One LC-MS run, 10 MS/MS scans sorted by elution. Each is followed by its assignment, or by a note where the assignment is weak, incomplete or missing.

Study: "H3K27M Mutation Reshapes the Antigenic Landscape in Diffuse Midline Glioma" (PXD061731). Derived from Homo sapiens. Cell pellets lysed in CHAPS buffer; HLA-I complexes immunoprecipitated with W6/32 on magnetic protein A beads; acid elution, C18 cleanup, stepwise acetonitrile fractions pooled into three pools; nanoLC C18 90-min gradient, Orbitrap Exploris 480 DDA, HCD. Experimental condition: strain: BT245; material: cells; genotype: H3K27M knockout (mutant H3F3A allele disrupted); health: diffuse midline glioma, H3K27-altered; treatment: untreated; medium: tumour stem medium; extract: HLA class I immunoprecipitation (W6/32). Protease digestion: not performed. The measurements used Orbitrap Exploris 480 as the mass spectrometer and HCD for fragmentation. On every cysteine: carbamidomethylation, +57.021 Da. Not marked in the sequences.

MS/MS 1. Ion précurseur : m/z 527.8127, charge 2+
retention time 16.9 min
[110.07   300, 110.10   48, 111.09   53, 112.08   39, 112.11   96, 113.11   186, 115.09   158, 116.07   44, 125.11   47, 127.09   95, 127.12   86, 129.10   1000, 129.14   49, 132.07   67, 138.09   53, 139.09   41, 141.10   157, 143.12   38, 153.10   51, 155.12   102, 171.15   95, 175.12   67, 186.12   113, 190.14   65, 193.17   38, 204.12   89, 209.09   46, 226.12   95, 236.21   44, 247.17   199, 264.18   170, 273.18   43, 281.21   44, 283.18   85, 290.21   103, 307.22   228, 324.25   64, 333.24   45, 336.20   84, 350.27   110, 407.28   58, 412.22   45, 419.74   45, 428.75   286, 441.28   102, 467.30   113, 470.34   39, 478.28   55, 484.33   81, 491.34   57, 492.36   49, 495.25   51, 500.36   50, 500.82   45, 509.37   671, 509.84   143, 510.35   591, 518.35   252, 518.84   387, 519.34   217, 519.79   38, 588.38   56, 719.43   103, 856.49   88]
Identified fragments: 588.38 [y5], 719.43 [y6], 856.49 [y7], 428.75 [y7++], 478.28 [y8++], 336.20 [b3], 129.10 [y1-H2O], 186.12 [y2-H2O], 171.15 [a2], 110.07 [immonium H]
Hits:
1) VVHMKQKGK (90%)
Backbone bonds with an ion: 4 of 8; Protein: Protein S100-A10 (S100A10, P60903); Location: 88-96; Precursor neutral mass: 1053.611 Da

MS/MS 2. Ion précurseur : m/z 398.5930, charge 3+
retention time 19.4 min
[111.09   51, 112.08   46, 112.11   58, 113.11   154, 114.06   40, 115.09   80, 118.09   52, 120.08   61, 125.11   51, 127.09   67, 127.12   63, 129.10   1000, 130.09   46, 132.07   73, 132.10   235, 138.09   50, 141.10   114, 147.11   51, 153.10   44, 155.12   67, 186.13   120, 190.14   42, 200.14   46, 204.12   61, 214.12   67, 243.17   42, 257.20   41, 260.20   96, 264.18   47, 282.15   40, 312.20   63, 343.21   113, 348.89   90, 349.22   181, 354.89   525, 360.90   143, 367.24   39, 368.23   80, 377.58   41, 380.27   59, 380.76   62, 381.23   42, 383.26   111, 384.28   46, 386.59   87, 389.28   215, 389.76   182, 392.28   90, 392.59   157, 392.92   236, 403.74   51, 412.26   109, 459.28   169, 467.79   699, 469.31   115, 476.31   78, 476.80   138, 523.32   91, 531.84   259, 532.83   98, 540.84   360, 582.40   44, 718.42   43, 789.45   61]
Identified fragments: 132.10 [y1], 260.20 [y2], 368.23 [b5++], 403.74 [b6++], 467.79 [b7++], 531.84 [b8++], 243.17 [y2-NH3], 718.42 [b5-NH3], 789.45 [b6-NH3], 459.28 [b7-NH3++], 523.32 [b8-NH3++], 392.59 [p-H2O+++], 392.92 [p-NH3+++], 120.08 [immonium F]
Hits:
1) RRFFKAKKL (80%)
2) anything else (20%)
Precursor neutral mass: 1192.757 Da

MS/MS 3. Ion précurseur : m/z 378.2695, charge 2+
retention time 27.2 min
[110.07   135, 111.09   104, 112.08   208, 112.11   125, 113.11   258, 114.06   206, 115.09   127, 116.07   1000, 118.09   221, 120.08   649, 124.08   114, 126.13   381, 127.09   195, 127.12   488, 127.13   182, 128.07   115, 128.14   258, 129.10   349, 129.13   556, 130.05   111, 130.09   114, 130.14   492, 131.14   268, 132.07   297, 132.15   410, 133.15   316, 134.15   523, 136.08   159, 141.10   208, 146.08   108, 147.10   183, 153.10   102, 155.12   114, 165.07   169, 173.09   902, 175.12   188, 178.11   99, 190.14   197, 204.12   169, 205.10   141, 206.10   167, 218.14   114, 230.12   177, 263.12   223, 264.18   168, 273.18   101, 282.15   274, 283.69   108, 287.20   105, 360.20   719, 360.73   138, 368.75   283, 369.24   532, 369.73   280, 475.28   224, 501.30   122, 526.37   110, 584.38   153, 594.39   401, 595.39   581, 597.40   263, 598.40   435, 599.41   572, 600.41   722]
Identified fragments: -
Hits: not identified
Precursor neutral mass: 754.524 Da

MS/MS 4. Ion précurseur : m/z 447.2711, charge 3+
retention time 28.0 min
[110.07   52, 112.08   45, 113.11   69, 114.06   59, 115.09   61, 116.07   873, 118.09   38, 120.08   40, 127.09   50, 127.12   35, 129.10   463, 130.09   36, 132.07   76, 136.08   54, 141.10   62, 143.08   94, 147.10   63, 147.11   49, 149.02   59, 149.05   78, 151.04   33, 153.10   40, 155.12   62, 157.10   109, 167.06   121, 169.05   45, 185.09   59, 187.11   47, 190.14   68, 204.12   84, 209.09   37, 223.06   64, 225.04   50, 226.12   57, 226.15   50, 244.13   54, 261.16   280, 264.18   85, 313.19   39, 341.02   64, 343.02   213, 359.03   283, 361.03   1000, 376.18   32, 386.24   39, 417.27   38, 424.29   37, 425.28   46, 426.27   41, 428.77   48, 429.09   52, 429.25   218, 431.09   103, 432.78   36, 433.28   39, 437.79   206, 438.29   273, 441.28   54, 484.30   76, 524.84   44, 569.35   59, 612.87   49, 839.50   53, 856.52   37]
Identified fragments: 116.07 [y1], 187.11 [y2], 185.09 [b2], 313.19 [b3], 157.10 [b3++], 426.27 [b4], 839.50 [b8], 484.30 [b9++], 612.87 [b12++], 569.35 [y11-H2O++], 524.84 [b10-H2O++], 386.24 [internal KVSA]
Hits:
1) SPKLKGDIKVSAP (95%)
Backbone bonds with an ion: 7 of 12; Protein: Neuroblast differentiation-associated protein AHNAK (AHNAK, Q09666); Location: 511-523; Precursor neutral mass: 1338.791 Da

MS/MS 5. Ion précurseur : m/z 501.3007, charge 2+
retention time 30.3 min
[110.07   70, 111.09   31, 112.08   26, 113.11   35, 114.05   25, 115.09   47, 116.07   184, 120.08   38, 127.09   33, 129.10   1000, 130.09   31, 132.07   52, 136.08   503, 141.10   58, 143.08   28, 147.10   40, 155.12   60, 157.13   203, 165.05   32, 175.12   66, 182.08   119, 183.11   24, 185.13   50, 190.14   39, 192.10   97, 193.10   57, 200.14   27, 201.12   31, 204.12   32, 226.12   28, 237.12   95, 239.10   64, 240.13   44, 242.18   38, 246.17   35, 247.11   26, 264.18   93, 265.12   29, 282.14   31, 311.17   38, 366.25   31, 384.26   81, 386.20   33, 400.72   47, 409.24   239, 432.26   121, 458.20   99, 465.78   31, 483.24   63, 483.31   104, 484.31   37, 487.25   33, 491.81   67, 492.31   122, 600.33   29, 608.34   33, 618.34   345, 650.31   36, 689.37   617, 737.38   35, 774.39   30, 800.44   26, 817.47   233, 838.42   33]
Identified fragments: 175.12 [y1], 432.26 [y4], 618.34 [y5], 689.37 [y6], 817.47 [y7], 409.24 [y7++], 465.78 [y8++], 185.13 [b2], 384.26 [b4], 600.33 [y5-H2O], 800.44 [y7-NH3], 400.72 [y7-NH3++], 366.25 [b4-H2O], 157.13 [a2]
Hits:
1) ALKAWSVAR (98%)
Backbone bonds with an ion: 6 of 8; Protein: Albumin (ALB, P02769); Location: 233-241; Precursor neutral mass: 1000.587 Da

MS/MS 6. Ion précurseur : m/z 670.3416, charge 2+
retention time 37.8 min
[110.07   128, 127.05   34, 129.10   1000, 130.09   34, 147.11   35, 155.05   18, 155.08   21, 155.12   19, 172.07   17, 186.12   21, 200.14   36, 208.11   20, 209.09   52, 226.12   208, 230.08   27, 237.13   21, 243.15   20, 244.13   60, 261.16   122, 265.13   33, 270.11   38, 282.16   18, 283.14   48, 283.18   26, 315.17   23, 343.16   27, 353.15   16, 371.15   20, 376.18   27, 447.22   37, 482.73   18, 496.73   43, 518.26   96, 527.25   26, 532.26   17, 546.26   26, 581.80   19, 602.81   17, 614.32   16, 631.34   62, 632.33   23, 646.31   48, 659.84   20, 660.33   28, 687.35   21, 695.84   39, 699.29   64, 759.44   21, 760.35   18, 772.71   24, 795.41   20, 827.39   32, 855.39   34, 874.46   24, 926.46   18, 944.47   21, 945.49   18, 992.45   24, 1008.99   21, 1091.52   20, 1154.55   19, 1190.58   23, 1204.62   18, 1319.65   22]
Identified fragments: -
Hits: no peptide assigned
Precursor neutral mass: 1338.669 Da

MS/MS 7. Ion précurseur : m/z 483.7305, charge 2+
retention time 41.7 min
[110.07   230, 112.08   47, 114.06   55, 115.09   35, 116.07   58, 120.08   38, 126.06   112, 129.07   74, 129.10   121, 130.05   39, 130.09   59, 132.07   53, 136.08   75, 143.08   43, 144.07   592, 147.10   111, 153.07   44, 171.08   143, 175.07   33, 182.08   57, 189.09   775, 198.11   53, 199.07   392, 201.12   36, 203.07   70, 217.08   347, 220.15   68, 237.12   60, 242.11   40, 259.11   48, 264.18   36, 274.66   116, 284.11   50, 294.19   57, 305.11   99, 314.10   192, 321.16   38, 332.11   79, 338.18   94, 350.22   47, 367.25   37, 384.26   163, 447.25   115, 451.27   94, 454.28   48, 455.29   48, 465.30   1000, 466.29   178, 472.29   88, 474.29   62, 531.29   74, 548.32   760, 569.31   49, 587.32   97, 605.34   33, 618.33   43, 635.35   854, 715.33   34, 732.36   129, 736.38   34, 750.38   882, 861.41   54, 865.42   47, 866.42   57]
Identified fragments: 338.18 [y2], 451.27 [y3], 548.32 [y4], 274.66 [y4++], 635.35 [y5], 750.38 [y6], 217.08 [b2], 332.11 [b3], 321.16 [y2-NH3], 531.29 [y4-NH3], 618.33 [y5-NH3], 732.36 [y6-H2O], 199.07 [b2-H2O], 314.10 [b3-H2O], 189.09 [a2], 175.07 [internal DS-CO], 203.07 [internal DS], 136.08 [immonium Y]
Hits:
1) DTDSPIYR (40%)
2) DTDPSIYR (30%)
3) anything else (30%)
These differ by one swap of neighbours.
Precursor neutral mass: 965.446 Da

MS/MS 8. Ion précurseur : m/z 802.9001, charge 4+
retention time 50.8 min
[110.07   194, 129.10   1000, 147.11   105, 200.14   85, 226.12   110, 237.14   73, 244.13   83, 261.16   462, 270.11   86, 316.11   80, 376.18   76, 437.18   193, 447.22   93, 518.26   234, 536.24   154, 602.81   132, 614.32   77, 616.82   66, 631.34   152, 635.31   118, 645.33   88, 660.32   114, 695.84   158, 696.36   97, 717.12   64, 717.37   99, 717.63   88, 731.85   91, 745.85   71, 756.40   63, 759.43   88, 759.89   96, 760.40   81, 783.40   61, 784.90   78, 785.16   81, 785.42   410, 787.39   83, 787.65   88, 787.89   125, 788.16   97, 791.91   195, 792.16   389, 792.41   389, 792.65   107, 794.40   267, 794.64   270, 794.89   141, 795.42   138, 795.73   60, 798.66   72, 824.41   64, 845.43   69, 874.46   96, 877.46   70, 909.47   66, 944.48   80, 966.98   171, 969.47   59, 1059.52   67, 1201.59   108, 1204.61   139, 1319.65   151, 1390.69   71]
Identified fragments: -
Hits: not identified
Precursor neutral mass: 3207.571 Da

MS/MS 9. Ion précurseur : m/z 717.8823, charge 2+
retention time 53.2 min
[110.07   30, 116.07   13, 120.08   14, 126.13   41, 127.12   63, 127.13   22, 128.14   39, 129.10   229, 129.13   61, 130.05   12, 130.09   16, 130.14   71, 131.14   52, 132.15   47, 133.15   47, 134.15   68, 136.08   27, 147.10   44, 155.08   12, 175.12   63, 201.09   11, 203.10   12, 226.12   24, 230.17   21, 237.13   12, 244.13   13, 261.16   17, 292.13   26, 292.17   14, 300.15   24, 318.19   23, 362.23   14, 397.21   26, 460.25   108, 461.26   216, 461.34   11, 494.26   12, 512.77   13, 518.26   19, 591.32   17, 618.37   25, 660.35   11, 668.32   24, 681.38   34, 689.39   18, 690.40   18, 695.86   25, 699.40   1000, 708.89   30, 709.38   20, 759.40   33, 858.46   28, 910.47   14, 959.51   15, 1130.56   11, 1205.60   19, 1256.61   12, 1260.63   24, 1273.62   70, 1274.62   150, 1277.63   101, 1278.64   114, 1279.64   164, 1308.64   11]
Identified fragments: -
Hits: none found
Precursor neutral mass: 1433.750 Da

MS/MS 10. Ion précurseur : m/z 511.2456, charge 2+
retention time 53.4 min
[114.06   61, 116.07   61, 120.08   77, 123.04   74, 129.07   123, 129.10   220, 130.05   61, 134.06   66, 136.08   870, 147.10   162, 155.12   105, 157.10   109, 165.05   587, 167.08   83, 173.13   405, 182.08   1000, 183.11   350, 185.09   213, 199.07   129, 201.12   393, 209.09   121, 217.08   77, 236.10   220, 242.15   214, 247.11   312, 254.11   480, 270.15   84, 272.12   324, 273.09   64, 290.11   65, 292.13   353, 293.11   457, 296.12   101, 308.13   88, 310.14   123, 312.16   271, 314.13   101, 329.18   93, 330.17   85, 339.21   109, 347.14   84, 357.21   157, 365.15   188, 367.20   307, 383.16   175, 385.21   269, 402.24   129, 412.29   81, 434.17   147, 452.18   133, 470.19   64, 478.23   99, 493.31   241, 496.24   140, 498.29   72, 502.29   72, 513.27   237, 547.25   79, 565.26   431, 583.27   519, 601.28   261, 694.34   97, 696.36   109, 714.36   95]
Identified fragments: 182.08 [y1], 217.08 [b2], 330.17 [b3], 199.07 [b2-H2O], 312.16 [b3-H2O], 136.08 [immonium Y]
Hits:
1) ESLQPLGDY (45%)
2) anything else (55%)
Precursor neutral mass: 1020.477 Da